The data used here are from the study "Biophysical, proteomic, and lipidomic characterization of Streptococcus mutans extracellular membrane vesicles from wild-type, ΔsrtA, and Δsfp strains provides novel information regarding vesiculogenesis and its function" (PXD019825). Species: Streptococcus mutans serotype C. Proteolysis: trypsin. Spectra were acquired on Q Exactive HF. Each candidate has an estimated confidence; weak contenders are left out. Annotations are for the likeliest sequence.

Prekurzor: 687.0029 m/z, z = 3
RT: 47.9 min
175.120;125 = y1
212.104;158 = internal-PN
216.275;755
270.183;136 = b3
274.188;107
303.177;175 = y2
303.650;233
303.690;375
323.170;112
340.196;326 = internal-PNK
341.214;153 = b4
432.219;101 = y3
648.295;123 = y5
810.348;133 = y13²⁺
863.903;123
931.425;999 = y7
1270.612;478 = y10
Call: VGIAVDSM(ox)PNKPWTDEQR
How sure: very strong, 99%
Theoretical neutral mass: 2057.9840 Da
Error: +1.4 ppm
Share of listed intensity explained: 63%
Protein match: DNA-directed RNA polymerase subunit beta' (rpoC, Q8DS47)
Location: 538-555
Protein's organism: Streptococcus mutans
Precursor neutral mass: 2057.987 Da
Order taken from the database: V1-I3, D6-M8, P9-K11, P12-W13, T14-D15